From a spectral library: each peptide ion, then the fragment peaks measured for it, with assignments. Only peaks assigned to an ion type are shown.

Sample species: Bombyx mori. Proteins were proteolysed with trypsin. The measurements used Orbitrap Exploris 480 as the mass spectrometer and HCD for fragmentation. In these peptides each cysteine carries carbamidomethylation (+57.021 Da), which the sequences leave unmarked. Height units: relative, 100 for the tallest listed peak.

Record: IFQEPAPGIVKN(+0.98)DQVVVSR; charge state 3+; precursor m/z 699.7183
m/z: 155.082 | I: 9 <internal-PG>
m/z: 169.098 | I: 11 <internal-PA>
m/z: 175.119 | I: 19 <y1>
m/z: 185.166 | I: 7 <internal-IV-CO>
m/z: 213.161 | I: 6 <internal-IV>
m/z: 230.114 | I: 10 <internal-QE-CO>
m/z: 233.166 | I: 42 <a2>
m/z: 240.100 | I: 9 <internal-QE-H2O>
m/z: 244.095 | I: 8 <internal-DQ>
m/z: 258.109 | I: 19 <internal-QE>
m/z: 261.160 | I: 15 <b2>
m/z: 262.152 | I: 5 <y2>
m/z: 268.166 | I: 16 <internal-PGI>
m/z: 276.135 | I: 17 <internal-FQ>
m/z: 323.172 | I: 5 <internal-PAPG>
m/z: 361.223 | I: 7 <y3>
m/z: 367.236 | I: 8 <internal-PGIV>
m/z: 389.219 | I: 13 <b3>
m/z: 405.178 | I: 8 <internal-FQE>
m/z: 460.289 | I: 8 <y4>
m/z: 523.292 | I: 5 <y9²⁺>
m/z: 572.826 | I: 5 <y10²⁺>
m/z: 687.420 | I: 10 <y6>
m/z: 706.400 | I: 100 <y13²⁺>
m/z: 741.920 | I: 16 <y14²⁺>
m/z: 790.447 | I: 55 <y15²⁺>
m/z: 802.448 | I: 11 <y7>
m/z: 845.962 | I: 18 <y16-H2O²⁺>
m/z: 854.967 | I: 6 <y16²⁺>
m/z: 909.995 | I: 5 <b17-NH3²⁺>
m/z: 910.485 | I: 18 <y17-NH3²⁺>
m/z: 917.472 | I: 24 <y8>
m/z: 1045.566 | I: 30 <y9>
m/z: 1144.636 | I: 27 <y10>
m/z: 1257.711 | I: 4 <y11>
m/z: 1314.745 | I: 7 <y12>
m/z: 1411.790 | I: 21 <y13>
m/z: 1579.877 | I: 6 <y15>
Conf.: very strong, 99%